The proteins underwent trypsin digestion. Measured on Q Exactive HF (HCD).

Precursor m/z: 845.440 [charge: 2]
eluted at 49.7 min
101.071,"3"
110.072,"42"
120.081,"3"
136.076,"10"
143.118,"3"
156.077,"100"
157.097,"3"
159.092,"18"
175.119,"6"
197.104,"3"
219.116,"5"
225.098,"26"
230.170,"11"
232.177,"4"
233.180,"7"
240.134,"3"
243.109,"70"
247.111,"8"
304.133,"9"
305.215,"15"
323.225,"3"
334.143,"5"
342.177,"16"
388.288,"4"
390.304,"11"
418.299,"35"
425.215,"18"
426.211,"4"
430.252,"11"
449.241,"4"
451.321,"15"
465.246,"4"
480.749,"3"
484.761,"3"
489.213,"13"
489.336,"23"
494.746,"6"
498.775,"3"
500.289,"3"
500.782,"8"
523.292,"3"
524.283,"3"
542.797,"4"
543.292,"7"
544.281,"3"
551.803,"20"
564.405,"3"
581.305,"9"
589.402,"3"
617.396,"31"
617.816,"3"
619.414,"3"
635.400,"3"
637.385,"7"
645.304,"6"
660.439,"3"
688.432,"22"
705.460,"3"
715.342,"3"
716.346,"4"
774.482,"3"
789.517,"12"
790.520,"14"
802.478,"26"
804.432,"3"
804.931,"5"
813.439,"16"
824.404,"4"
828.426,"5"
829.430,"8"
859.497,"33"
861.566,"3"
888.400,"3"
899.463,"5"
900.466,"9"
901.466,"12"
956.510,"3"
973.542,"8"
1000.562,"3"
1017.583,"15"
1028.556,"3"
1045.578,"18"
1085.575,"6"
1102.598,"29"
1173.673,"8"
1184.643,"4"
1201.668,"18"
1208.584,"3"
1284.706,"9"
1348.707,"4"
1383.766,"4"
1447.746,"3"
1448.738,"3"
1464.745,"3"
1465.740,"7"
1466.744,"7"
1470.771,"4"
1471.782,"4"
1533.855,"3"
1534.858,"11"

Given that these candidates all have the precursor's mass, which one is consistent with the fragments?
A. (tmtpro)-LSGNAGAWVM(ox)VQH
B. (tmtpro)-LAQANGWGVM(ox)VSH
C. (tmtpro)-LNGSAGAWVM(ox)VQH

Option: B; peptide: (tmtpro)-LAQANGWGVM(ox)VSH. Matched fragment ions of the b and y series: 2 for A, 16 for B and 2 for C.

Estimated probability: 0.99
Assigned peaks:
| m/z | ion |
|---|---|
| 101.071 | Imm-Q |
| 110.072 | Imm-H |
| 156.077 | y1+ |
| 157.097 | int GV |
| 159.092 | Imm-W |
| 219.116 | int VM(ox)-CO |
| 225.098 | y2-H2O+ |
| 243.109 | y2+ |
| 247.111 | int VM(ox) |
| 304.133 | int GVM(ox) |
| 305.215 | whole tag |
| 334.143 | int M(ox)VS |
| 342.177 | y3+ |
| 390.304 | a1+ |
| 418.299 | b1+ |
| 425.215 | y4-CH4SO+ |
| 489.213 | y4+ |
| 489.336 | b2+ |
| 524.283 | y5-CH4SO+ |
| 581.305 | y6-CH4SO+ |
| 589.402 | a3+ |
| 617.396 | b3+ |
| 645.304 | y6+ |
| 660.439 | a4+ |
| 688.432 | b4+ |
| 774.482 | a5+ |
| 802.478 | b5+ |
| 813.439 | precursor-CH4SO++ |
| 824.404 | y8-CH4SO+ |
| 859.497 | b6+ |
| 888.400 | y8+ |
| 1017.583 | a7+ |
| 1028.556 | b7-NH3+ |
| 1045.578 | b7+ |
| 1085.575 | b8-NH3+ |
| 1102.598 | b8+ |
| 1173.673 | a9+ |
| 1184.643 | b9-NH3+ |
| 1201.668 | b9+ |
| 1208.584 | y12-CH4SO+ |
| 1284.706 | b10-CH4SO+ |
| 1348.707 | b10+ |
| 1383.766 | b11-CH4SO+ |